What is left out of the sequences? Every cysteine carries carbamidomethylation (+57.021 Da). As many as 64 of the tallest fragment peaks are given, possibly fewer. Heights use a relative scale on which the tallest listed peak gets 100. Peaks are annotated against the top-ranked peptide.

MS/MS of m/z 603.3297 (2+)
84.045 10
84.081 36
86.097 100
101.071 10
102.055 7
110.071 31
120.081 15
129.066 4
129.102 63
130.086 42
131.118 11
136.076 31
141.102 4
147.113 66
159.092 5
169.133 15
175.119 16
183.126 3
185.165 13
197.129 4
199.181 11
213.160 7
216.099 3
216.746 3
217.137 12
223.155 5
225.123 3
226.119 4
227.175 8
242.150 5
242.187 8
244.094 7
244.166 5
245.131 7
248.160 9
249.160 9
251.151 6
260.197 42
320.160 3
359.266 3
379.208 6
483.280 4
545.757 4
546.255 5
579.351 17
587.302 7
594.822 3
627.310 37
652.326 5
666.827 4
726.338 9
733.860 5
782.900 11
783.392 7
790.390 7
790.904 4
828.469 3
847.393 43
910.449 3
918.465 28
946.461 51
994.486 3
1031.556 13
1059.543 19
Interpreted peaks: 147.113: y1 +K | 260.197: y2 +L | 359.266: y3 +V | 579.351: y5 +YG | 910.449: y8 +SED | 183.126: b1 +(+26)-R | 627.310: b5 | 847.393: b7 +YG | 946.461: b8 +V | 1059.543: b9 +L | 129.102: y1-H2O | 130.086: y1-NH3 | 242.187: y2-H2O | 918.465: a8 | 1031.556: a9 | 594.822: prec-NH3^2 | 185.165: int VL-CO | 213.160: int VL | 320.160: int YGV | 84.045: immonium E-H2O | 84.081: immonium K-NH3 | 86.097: immonium L/I | 102.055: immonium E | 136.076: immonium Y
Candidate: (+26)-RLSEDYGVLK (confidence 0.80); else other (confidence 0.20)

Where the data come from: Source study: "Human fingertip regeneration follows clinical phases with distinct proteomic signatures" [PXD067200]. Sampled organism(s): Homo sapiens. Sample conditions: material: wound fluid; clinical group: fingertip amputation wound; treatment: silicone finger cap. The proteins had been digested by trypsin. The measurements were made on Q Exactive HF.